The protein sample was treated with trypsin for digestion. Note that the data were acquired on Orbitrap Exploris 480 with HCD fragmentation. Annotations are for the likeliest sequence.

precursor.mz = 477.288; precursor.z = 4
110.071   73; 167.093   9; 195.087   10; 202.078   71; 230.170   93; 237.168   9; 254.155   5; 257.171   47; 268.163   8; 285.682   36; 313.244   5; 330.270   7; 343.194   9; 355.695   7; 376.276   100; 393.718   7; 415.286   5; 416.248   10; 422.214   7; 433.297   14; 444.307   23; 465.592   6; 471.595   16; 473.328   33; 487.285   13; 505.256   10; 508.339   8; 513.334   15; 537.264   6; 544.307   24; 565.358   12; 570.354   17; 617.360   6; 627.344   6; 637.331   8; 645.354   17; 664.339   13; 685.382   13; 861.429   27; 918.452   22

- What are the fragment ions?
  m/z 110.071: imm. H
m/z 230.170: intact tag
m/z 237.168: y2^2
m/z 376.276: y1
m/z 422.214: b4
m/z 444.307: y4^2
m/z 473.328: y2
m/z 508.339: y5^2
m/z 565.358: y6^2
m/z 664.339: b6

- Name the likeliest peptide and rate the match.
  LNHGIEINQGK[TMT6plex]PK[TMT6plex]
Conf.: 99%
Also possible: none

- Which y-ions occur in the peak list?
  y1, y2, y4, y5 and y6.

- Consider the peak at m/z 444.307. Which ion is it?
  The peak at m/z 444.307 is assigned to y4^2, which represents the last 4 residues (GKPK), charge 2+.

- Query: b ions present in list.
  b4 and b6.

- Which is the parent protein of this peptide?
  Elongation factor G (fusA, A0A411DPR5, Chryseobacterium indologenes), residues 517 to 529 (not unique: other genes encoding it, 2).